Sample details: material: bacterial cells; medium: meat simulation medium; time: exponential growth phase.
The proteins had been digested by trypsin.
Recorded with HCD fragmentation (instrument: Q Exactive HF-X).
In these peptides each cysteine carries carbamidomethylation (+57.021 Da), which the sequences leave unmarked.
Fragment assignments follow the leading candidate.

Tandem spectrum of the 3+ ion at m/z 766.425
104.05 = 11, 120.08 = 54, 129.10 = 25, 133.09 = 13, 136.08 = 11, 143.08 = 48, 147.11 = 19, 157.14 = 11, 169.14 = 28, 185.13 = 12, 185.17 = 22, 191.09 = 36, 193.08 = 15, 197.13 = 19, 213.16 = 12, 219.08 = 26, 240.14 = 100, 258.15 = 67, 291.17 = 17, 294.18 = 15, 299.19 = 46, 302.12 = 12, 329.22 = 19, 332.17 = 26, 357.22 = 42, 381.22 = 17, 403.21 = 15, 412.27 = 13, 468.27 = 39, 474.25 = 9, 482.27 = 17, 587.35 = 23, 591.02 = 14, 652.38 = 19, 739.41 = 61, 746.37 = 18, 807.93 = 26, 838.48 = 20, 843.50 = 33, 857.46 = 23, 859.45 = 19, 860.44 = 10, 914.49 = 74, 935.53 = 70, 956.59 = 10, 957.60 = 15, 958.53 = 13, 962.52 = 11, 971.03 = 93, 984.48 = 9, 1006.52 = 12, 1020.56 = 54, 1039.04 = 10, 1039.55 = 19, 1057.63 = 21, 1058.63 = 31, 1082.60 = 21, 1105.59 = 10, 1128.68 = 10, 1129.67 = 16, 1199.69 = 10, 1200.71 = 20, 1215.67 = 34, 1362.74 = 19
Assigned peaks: y1 at 147.11; y2 at 294.18; y3 at 381.22; y4 at 482.27; y6 at 652.38; y7 at 739.41; y8 at 838.48; y9 at 935.53; y9^2 at 468.27; y10 at 1082.60; y14^2 at 807.93; y15^2 at 857.46; y16^2 at 914.49; y17^2 at 971.03; y18^2 at 1020.56; b3 at 258.15; b4 at 357.22; b11 at 1215.67; b12 at 1362.74; y1-H2O at 129.10; y17-NH3^2 at 962.52; b3-H2O at 240.14; a4 at 329.22; internal PV-CO at 169.14; internal IV-CO at 185.17; internal PV at 197.13; internal IV at 213.16; imm(F) at 120.08
Proposed peptides:
- GSIVLNVNRFDFPVSGLTSFK | 99%
Theoretical neutral mass: 2296.2216 Da
Backbone bonds with an ion: 14 of 20
Protein match: Trehalose operon repressor (treR, A0A4R9CMS8)
Precursor neutral mass: 2296.253 Da